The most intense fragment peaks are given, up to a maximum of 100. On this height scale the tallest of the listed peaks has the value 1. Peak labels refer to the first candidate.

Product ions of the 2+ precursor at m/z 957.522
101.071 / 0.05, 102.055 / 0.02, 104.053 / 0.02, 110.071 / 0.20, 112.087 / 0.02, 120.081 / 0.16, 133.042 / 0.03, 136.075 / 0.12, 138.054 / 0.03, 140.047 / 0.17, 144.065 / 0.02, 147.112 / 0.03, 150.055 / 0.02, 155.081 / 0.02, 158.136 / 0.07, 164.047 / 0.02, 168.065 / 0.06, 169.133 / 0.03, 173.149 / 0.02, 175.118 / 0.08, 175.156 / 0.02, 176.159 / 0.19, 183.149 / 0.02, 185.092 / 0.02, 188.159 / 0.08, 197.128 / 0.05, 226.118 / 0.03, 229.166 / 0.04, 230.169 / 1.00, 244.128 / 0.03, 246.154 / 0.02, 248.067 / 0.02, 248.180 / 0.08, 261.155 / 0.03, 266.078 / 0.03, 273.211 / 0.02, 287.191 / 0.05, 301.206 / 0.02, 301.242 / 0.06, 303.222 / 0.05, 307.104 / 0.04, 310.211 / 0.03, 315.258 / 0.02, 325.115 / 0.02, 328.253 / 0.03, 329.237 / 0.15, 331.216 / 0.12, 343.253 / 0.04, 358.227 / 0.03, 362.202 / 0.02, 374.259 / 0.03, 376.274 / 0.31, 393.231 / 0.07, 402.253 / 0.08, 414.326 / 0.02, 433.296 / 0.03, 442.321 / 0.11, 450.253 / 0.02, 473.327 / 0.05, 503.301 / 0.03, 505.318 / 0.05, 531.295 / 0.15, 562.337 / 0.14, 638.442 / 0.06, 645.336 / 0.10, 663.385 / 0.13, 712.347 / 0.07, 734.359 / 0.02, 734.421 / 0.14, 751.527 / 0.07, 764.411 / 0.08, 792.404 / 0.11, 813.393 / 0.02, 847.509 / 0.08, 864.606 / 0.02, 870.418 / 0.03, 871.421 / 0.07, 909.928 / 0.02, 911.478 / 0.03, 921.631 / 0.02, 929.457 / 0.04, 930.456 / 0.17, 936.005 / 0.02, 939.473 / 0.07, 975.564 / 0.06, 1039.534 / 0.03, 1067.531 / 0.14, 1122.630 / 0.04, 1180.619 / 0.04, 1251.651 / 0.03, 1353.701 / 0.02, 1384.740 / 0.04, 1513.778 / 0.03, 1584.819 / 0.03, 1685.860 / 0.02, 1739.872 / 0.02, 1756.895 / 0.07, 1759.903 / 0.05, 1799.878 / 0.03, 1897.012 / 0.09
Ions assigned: 376.274 [y_1+], 505.318 [y_2+], 562.337 [y_3+], 663.385 [y_4+], 734.421 [y_5+], 847.509 [y_6+], 975.564 [y_7+], 1122.630 [y_8+], 331.216 [b_1+], 402.253 [b_2+], 531.295 [b_3+], 645.336 [b_4+], 792.404 [b_5+], 939.473 [b_6+], 1067.531 [b_7+], 1180.619 [b_8+], 1251.651 [b_9+], 303.222 [a_1+], 374.259 [a_2+], 503.301 [a_3+], 764.411 [a_5+], 911.478 [a_6+], 1039.534 [a_7+], 101.071 [imm Q], 102.055 [imm E], 120.081 [imm F], 230.169 [intact tag]
Candidate: [TMT6plex]-TAENFFQLATGEK[TMT6plex]
Posterior probability: 0.99
Mods: a TMT 6/10/11-plex tag on the N-terminus and a TMT 6/10/11-plex tag on K13
Intensity explained: 48%
Backbone bonds with an ion: 12 of 12
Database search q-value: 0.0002
Species: Nematostella vectensis
Stretches of unproven order: none

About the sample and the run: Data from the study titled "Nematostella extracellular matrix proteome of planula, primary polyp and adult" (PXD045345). Organism of origin: Nematostella vectensis. Conditions of this sample: material: decellularized mesoglea (extracellular matrix). The protease here was trypsin. The instrument used was Q Exactive.